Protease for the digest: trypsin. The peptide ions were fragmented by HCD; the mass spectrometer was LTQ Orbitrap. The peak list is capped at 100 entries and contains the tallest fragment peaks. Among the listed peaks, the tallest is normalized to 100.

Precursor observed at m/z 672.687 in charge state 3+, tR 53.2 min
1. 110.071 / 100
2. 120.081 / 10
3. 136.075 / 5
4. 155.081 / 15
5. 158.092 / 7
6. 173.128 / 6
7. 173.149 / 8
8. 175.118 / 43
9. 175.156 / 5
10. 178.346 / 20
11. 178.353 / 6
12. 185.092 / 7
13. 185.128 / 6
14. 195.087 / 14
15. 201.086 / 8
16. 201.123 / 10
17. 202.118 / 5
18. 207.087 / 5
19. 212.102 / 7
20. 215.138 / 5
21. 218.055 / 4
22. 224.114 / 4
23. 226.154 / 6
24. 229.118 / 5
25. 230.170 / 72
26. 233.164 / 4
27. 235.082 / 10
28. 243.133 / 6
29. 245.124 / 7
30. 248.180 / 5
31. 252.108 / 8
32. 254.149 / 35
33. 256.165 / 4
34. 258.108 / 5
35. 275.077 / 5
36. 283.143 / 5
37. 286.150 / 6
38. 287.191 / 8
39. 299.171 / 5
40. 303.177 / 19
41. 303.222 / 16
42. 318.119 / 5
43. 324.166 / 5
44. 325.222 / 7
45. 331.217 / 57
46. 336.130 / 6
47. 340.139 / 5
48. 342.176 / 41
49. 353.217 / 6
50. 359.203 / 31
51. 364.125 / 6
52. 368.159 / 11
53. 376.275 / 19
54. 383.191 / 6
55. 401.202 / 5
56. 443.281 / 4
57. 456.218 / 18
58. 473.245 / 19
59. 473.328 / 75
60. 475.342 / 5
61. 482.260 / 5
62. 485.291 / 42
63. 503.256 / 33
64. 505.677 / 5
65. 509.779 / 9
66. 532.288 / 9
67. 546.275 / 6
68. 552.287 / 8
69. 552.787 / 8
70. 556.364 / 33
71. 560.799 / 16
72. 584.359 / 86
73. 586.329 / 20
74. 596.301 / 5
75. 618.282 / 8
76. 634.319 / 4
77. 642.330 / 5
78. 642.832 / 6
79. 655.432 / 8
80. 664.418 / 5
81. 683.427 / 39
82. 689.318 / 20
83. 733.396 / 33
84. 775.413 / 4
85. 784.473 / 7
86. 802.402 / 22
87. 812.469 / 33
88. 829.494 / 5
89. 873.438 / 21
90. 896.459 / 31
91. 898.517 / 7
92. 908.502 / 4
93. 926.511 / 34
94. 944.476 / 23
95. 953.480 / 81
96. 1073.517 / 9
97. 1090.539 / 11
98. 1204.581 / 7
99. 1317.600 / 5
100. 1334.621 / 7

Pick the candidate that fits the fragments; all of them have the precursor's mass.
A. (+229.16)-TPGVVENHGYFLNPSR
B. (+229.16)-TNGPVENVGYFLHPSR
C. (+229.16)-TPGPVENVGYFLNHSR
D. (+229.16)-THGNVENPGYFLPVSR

(+229.16)-TPGVVENHGYFLNPSR, choice A. Per candidate, the matched b and y ions number 18 for A, 3 for B, 3 for C and 2 for D.

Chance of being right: 99%
Ion assignments: [(175.118, "y1 +R"), (359.203, "y3 +PS"), (473.245, "y4 +N"), (586.329, "y5 +L"), (733.396, "y6 +F"), (896.459, "y7 +Y"), (953.480, "y8 +G"), (1090.539, "y9 +H"), (1204.581, "y10 +N"), (331.217, "b1 +(+229.16)-T"), (485.291, "b3 +PG"), (584.359, "b4 +V"), (683.427, "b5 +V"), (812.469, "b6 +E"), (926.511, "b7 +N"), (532.288, "b8++ +H"), (560.799, "b9++ +G"), (642.330, "b10++ +Y"), (158.092, "y1-NH3"), (245.124, "y2-NH3"), (342.176, "y3-NH3"), (456.218, "y4-NH3"), (1073.517, "y9-NH3"), (908.502, "b7-H2O"), (552.287, "b9-NH3++"), (303.222, "a1"), (556.364, "a4"), (655.432, "a5"), (784.473, "a6"), (898.517, "a7"), (155.081, "int(PG)"), (185.092, "int(PS)"), (195.087, "int(HG)"), (201.123, "int(VE-CO)"), (212.102, "int(NP)"), (224.114, "int(NH-CO)"), (229.118, "int(VE)"), (252.108, "int(NH)"), (254.149, "int(PGV)"), (256.165, "int(GVV)"), (353.217, "int(PGVV)"), (368.159, "int(GYF)"), (482.260, "int(PGVVE)"), (596.301, "int(PGVVEN)"), (110.071, "imm. H"), (120.081, "imm. F"), (136.075, "imm. Y"), (230.170, "cleaved tag"), (552.787, "b9-NH3++ isotope"), (642.832, "b10++ isotope")]